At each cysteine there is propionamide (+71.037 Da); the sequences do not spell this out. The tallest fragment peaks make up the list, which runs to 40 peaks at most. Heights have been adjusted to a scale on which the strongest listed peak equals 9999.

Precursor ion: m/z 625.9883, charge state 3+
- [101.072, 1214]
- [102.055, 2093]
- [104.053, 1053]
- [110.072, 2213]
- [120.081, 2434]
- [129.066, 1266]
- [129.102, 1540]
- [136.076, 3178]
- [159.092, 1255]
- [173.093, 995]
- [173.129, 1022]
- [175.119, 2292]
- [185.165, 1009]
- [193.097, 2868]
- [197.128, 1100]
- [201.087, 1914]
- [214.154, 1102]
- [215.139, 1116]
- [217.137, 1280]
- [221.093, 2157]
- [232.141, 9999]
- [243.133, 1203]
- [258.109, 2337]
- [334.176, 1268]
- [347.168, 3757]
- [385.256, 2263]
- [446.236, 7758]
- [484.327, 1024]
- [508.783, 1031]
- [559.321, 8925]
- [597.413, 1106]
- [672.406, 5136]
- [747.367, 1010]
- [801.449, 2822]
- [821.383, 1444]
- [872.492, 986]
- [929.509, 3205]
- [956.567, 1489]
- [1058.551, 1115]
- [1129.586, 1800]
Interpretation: GYIEQGVAEGAELLVDGR (99%)
Share of listed intensity explained: 76%
Bonds covered: 13 of 17
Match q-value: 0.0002
Neutral mass: 1874.943 Da
Residues whose order the peaks leave open: G1-Y2, E4-V7
Identified fragments:
  175.119 y1
  232.141 y2
  347.168 y3
  446.236 y4
  559.321 y5
  672.406 y6
  801.449 y7
  872.492 y8
  929.509 y9
  1058.551 y10
  1129.586 y11
  221.093 b2
  334.176 b3
  747.367 b7
  193.097 a2
  129.066 int GA
  173.093 int AE-CO
  201.087 int AE
  215.139 int IE-CO
  243.133 int IE
  258.109 int EQ
  101.072 imm. Q
  102.055 imm. E
  136.076 imm. Y

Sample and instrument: The sample was digested using trypsin. Acquisition instrument: Q Exactive.